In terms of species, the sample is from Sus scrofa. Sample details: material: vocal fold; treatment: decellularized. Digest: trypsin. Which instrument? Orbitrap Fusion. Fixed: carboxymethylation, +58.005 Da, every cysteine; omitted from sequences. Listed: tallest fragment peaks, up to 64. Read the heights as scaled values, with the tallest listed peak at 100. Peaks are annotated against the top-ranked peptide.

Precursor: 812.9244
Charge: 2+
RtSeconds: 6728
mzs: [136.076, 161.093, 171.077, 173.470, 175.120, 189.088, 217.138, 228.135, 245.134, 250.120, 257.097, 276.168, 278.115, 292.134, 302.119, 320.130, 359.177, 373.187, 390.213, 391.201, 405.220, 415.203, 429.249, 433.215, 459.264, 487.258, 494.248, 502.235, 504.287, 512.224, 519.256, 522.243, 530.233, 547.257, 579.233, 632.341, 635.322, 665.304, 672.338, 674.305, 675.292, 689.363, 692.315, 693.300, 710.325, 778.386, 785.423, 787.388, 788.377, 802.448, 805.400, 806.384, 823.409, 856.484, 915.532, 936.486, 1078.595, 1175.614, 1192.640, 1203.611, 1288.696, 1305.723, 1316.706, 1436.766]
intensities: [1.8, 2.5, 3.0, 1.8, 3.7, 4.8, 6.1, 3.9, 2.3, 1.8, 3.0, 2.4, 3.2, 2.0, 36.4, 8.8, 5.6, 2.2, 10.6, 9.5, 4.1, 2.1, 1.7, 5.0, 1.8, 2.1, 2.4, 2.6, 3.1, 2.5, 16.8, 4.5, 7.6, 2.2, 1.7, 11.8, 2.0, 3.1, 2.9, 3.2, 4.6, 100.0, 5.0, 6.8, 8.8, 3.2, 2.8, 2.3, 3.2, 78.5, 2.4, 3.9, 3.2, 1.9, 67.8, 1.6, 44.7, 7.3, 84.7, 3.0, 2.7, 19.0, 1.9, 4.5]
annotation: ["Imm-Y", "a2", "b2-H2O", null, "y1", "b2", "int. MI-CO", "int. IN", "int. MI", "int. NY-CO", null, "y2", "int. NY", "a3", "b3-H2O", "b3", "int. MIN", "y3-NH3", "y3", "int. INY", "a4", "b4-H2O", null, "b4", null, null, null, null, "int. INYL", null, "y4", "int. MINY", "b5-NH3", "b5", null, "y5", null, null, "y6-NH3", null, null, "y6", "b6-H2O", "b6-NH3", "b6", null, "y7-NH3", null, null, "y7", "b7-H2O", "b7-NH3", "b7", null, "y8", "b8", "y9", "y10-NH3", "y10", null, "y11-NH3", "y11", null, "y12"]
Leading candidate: STMINYLLGLENTR
P(correct): 99%
PTMs: none
Formula: C70H117N19O23S
Theoretical neutral mass: 1623.8290 Da
Error: +3.2 ppm
Share of listed intensity explained: 93%
Cleavages seen: 12 of 13
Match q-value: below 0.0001
Stretches of unproven order: S1-T2